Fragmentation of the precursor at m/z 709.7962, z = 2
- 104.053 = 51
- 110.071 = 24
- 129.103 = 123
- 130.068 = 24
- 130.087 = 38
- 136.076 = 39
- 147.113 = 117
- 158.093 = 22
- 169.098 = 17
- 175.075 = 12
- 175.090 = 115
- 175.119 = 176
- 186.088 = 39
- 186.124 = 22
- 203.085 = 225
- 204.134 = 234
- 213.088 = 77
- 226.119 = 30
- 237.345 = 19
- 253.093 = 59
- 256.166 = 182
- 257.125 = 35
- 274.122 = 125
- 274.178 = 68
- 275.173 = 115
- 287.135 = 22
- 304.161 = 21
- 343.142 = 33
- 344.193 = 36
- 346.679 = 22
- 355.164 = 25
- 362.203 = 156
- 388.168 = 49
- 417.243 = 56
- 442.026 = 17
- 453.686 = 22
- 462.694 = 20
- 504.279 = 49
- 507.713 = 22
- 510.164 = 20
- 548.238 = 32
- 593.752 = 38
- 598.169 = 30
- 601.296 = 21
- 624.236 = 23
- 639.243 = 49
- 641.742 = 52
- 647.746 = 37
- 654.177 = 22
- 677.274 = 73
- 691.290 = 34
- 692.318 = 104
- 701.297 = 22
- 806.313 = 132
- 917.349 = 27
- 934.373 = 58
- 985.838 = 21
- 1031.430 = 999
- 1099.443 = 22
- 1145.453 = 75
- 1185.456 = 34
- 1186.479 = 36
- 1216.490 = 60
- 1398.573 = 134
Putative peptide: MAANPQEEDEER
Chance of being right: 0.99
PTMs: none
Elemental formula: C55H87N17O25S
Calculated monoisotopic mass: 1417.5780 Da
Mass error: -0.1 ppm
Bonds covered: 9 of 11
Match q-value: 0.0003
Precursor neutral mass: 1417.578 Da
Order taken from the database: M1-A2, D9-E10
Peak annotations: 104.05 imm. M | 158.09 y1-17 | 175.09 a2 | 175.12 y1 | 186.09 internal-AN | 203.09 b2 | 226.12 internal-PQ | 257.13 internal-AAN | 274.12 b3 | 287.14 y2-17 | 304.16 y2 | 355.16 internal-PQE | 388.17 b4 | 507.71 y8-17^2 | 548.24 y4 | 677.27 y5 | 806.31 y6 | 917.35 y7-17 | 934.37 y7 | 1031.43 y8

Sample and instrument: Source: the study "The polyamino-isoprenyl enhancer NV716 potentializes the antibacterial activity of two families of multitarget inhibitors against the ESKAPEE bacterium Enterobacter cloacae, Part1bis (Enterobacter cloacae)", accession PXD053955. Derived from Enterobacter cloacae. Enzyme used for proteolysis: trypsin. Mass spectrometer: Q Exactive Plus. Peaks come from MaxQuant's processed lists, in which most multiply charged fragments are given as 1+.